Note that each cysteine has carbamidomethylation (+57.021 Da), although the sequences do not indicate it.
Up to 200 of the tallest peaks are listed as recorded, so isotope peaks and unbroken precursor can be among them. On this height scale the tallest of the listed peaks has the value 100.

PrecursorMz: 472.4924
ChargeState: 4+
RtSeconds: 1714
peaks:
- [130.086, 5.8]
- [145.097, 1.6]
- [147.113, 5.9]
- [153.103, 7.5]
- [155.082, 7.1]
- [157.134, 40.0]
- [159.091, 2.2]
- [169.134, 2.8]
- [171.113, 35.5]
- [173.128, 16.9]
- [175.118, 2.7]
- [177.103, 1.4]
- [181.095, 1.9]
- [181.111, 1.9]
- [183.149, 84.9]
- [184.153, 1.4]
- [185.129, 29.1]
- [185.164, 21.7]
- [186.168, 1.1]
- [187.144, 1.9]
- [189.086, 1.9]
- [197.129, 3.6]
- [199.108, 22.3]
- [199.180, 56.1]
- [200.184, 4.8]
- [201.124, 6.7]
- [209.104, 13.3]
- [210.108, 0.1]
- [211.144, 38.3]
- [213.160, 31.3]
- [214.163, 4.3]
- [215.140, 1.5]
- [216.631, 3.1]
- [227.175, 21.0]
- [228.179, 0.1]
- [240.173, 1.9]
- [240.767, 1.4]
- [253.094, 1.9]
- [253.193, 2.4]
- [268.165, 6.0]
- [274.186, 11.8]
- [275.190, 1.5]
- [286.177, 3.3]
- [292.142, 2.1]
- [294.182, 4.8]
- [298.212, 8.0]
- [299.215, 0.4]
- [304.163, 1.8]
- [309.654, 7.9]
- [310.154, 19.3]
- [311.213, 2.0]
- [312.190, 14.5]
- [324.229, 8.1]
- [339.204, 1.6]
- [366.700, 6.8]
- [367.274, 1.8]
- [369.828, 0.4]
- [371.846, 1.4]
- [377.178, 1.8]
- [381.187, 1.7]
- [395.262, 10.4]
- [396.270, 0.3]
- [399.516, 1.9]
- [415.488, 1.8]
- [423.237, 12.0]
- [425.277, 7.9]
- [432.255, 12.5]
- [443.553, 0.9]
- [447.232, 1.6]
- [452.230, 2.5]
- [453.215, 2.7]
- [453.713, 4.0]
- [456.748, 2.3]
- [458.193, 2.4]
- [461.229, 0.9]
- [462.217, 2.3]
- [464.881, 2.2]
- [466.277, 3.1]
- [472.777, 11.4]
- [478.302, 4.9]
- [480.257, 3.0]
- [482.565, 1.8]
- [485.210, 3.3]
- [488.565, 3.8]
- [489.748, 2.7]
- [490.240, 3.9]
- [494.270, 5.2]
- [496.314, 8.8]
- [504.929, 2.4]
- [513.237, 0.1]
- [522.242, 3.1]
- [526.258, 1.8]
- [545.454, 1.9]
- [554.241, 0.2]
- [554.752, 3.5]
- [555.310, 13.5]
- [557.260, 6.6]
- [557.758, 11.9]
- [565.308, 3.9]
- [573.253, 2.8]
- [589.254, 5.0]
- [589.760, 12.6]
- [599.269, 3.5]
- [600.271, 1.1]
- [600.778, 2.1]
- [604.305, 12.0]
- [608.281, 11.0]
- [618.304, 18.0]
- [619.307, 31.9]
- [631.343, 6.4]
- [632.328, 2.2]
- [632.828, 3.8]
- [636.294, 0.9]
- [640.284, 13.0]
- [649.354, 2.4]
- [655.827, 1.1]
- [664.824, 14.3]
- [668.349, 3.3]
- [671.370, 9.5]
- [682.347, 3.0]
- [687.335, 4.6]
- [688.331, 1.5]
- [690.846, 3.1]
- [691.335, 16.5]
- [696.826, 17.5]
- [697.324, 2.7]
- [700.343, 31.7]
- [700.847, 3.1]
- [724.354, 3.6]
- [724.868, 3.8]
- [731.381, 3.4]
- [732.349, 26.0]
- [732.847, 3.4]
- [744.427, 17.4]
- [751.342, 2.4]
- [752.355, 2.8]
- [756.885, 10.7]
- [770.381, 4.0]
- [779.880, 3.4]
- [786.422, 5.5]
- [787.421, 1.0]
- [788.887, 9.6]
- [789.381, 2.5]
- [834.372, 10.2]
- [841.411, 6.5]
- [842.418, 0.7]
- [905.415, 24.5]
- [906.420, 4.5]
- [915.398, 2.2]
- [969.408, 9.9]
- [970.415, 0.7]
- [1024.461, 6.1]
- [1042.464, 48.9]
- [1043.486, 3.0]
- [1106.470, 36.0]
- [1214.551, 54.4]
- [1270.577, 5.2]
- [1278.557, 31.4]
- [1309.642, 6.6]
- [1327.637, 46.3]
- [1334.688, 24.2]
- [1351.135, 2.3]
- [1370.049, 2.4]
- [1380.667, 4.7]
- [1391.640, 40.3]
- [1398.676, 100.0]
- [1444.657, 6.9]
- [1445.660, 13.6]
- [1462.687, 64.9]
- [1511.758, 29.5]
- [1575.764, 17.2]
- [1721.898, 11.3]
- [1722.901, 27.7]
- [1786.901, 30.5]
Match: TPIIALTAHAM(+15.99)M(+15.99)GDREK, 0.99
Modified residues: oxidation on M11 and oxidation on M12; Theoretical neutral mass: 1885.9390 Da; Precursor error: +0.8 ppm; Explained intensity: 39%; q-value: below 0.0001; Measured neutral mass: 1885.940 Da; Order taken from the database: A10-M11, G13-D14, R15-E16
Identified fragments: [(130.086, "y1-NH3"), (147.113, "y1"), (171.113, "a2"), (181.095, "b2-H2O"), (199.108, "b2"), (216.631, "y3^2"), (268.165, "int ALT-H2O"), (286.177, "int ALT"), (294.182, "b3-H2O"), (298.212, "int IIA"), (299.215, "int IIA isotope"), (312.190, "b3"), (324.229, "int PII"), (381.187, "int TAHA"), (423.237, "int LTAH"), (425.277, "b4"), (432.255, "y3"), (447.232, "y16^4"), (478.302, "b5-H2O"), (485.210, "y8^2"), (496.314, "b5"), (557.260, "y10-CH4SO^2"), (589.254, "y10^2"), (604.305, "y5"), (751.342, "y6"), (834.372, "y7-CH4SO"), (905.415, "y8-CH4SO"), (906.420, "y8-CH4SO isotope"), (969.408, "y8"), (970.415, "y8 isotope"), (1106.470, "y9"), (1214.551, "y11-CH4SO"), (1278.557, "y11"), (1327.637, "y12-CH4SO"), (1391.640, "y12"), (1398.676, "y13-CH4SO"), (1444.657, "y13-H2O"), (1445.660, "y13-NH3"), (1462.687, "y13"), (1511.758, "y14-CH4SO"), (1575.764, "y14"), (1721.898, "y16-CH4SO")]

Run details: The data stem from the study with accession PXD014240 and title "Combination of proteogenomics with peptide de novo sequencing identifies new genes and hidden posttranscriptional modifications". Origin (species): Sordaria macrospora. Recorded for this sample: strain: R19027 (wild type); genotype: wild type; genome: PRJNA391581; material: mycelium; time: 7 days; medium: BMM liquid medium; method: trypsin digestion, pH 8. Proteins were subjected to digestion with trypsin.